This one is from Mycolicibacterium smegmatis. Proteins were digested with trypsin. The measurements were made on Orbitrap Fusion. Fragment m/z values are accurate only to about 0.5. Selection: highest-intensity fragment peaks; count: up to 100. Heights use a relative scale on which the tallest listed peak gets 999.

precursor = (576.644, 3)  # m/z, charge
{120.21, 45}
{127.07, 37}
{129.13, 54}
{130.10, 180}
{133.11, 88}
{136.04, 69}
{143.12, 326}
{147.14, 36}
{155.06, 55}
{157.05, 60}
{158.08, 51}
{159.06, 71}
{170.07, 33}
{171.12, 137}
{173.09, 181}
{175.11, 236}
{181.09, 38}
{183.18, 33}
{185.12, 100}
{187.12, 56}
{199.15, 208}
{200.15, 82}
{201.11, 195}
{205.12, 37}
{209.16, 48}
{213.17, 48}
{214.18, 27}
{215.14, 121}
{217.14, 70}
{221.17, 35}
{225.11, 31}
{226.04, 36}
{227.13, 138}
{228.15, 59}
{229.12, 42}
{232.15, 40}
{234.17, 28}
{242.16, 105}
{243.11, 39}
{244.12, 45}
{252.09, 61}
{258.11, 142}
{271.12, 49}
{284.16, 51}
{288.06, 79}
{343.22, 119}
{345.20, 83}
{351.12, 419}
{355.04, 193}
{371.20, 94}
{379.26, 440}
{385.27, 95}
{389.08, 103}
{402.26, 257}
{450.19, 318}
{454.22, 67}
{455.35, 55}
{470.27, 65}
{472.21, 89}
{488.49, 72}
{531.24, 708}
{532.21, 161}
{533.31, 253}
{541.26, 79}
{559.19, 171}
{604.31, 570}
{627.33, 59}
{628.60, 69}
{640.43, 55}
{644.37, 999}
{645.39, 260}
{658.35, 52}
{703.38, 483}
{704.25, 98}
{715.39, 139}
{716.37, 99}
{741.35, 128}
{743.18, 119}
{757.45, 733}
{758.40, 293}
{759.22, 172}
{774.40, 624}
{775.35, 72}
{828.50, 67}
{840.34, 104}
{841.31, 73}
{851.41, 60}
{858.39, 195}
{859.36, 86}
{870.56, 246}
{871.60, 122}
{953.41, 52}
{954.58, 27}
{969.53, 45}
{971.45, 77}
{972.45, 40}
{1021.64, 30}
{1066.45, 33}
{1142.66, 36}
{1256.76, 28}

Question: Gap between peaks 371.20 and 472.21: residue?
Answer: Gap: 101.01 | Match: threonine (T) | Residue mass: 101.05

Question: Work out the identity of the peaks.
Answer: 173.09 -> a_2 | 175.11 -> y_1 | 201.11 -> b_2 | 258.11 -> b_3 | 343.22 -> a_4 | 371.20 -> b_4 | 379.26 -> y_6++ | 385.27 -> y_3-NH3 | 402.26 -> y_3 | 454.22 -> b_5-H2O | 472.21 -> b_5 | 531.24 -> y_4 | 532.21 -> y_4 isotope | 644.37 -> y_5 | 645.39 -> y_5 isotope | 741.35 -> b_8-H2O | 757.45 -> y_6 | 758.40 -> y_6 isotope | 840.34 -> b_9-H2O | 858.39 -> b_9 | 859.36 -> b_9 isotope | 870.56 -> y_7 | 871.60 -> y_7 isotope | 969.53 -> y_8 | 971.45 -> b_10 | 972.45 -> b_10 isotope | 1256.76 -> y_11

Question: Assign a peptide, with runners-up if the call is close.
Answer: AEGLTDGDVLLLENIR
ID confidence: confident

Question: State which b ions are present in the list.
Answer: b2, b3, b4, b5, b9 and b10.

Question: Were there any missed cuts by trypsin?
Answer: Missed cleavages: none.